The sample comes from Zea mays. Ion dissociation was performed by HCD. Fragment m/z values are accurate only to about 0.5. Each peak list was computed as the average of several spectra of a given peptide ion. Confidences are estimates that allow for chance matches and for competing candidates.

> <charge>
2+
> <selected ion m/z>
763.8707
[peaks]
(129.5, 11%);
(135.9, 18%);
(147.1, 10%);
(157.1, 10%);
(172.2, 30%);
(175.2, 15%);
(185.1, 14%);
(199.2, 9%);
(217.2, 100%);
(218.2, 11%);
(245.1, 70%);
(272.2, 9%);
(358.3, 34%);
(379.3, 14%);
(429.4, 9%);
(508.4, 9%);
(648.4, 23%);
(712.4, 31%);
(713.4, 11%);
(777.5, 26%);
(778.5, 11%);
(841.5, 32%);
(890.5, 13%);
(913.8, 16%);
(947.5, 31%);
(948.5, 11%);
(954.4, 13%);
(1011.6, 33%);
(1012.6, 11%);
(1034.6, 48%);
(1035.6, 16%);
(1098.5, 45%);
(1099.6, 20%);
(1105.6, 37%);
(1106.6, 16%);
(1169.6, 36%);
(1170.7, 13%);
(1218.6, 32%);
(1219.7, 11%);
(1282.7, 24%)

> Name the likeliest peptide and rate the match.
MILASGLEGM[+15.9949]EGFR - near certain

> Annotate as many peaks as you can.
y_1-H2O (157.1) | y_1 (175.2) | a_2 (217.2) | b_2 (245.1) | b_3 (358.3) | y_3 (379.3) | b_4 (429.4) | y_4 (508.4) | y_6 (712.4) | y_6+i (713.4) | y_7 (841.5) | y_8 (954.4) | y_9 (1011.6) | y_9+i (1012.6) | y_10 (1098.5) | y_10+i (1099.6) | y_11 (1169.6) | y_11+i (1170.7) | y_12 (1282.7)

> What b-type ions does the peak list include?
b2, b3 and b4.

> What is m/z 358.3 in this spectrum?
m/z: 358.3 | Ion: b_3 | Description: the first 3 residues (MIL), charge 1+

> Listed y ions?
y1, y3, y4, y6, y7, y8, y9, y10, y11 and y12.

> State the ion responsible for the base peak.
m/z: 217.2 | Ion: a_2 | Description: the first 2 residues (MI), charge 1+, minus CO